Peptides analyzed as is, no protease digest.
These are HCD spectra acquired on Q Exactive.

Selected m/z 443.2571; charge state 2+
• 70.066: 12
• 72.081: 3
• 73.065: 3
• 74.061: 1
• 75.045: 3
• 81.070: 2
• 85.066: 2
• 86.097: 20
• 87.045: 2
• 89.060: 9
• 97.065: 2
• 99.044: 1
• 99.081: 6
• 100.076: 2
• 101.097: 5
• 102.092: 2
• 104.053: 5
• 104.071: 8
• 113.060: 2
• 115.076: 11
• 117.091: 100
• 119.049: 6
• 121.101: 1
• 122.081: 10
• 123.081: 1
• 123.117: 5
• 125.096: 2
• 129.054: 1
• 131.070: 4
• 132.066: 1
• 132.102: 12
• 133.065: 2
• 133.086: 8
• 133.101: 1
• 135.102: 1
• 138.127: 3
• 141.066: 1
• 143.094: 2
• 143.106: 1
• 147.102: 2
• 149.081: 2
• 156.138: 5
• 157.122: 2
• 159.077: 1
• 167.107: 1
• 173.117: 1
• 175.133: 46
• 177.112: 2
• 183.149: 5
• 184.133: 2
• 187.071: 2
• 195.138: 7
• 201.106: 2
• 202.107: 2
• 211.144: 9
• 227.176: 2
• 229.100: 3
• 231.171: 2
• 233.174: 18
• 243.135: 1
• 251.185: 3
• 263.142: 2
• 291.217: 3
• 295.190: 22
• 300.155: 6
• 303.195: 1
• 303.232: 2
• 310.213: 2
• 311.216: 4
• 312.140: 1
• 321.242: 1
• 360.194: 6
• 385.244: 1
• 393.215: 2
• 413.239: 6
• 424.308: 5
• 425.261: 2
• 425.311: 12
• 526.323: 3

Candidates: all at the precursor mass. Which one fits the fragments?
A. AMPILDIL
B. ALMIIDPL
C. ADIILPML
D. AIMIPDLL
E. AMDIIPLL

Answer C: ADIILPML. Matched b and y ions stand at 1 for A, 1 for B, 7 for C, 1 for D and 1 for E.

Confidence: very strong, 98%
Matched peaks: 132.10 [y1]; 263.14 [y2]; 360.19 [y3]; 187.07 [b2]; 300.16 [b3]; 413.24 [b4]; 526.32 [b5]; 159.08 [a2]; 385.24 [a4]; 70.07 [immonium P]; 86.10 [immonium L/I]; 104.05 [immonium M]